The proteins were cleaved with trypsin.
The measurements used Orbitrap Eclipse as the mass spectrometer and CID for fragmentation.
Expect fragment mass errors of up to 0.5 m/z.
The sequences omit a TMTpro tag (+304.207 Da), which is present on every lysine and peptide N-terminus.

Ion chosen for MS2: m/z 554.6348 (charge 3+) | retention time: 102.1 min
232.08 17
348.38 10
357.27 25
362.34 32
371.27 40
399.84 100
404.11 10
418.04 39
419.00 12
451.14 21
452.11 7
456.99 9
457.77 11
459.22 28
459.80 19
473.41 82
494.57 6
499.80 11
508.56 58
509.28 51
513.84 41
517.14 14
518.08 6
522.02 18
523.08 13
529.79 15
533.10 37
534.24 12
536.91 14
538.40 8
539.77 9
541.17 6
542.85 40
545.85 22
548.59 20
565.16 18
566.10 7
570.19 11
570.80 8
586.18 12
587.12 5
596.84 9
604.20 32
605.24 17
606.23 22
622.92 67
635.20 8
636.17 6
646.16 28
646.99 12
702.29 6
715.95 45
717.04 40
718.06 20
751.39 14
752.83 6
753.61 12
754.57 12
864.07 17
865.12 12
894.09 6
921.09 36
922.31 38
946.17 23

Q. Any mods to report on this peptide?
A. Nope.

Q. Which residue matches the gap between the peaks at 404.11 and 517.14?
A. The spacing comes out at 113.03. That corresponds to leucine or isoleucine (L/I), residue mass 113.08.

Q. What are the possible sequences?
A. VLSHGFALDGEGR (confident, 99%)

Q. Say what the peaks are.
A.
232.08 y(2)
371.27 b(4)(2+)
399.84 b(5)(2+)
404.11 b(1)
418.04 y(4)
419.00 y(4) iso1
473.41 b(6)(2+)
499.80 b(7)-H2O(2+)
508.56 b(7)(2+)
517.14 b(2)
518.08 b(2) iso1
529.79 y(10)(2+)
533.10 y(5)
534.24 y(5) iso1
548.59 parent-H2O(3+)
565.16 b(8)(2+)
604.20 b(3)
622.92 b(9)(2+)
646.16 y(6)
646.99 y(6) iso1
715.95 b(11)(2+)

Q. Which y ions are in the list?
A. y2, y4, y5, y6 and y10.

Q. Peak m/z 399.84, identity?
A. m/z 399.84: b(5)(2+), the first 5 residues (VLSHG), charge 2+.

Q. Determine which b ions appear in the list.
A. b1, b2, b3, b4, b5, b6, b7, b8, b9 and b11.

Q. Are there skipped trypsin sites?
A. No missed sites.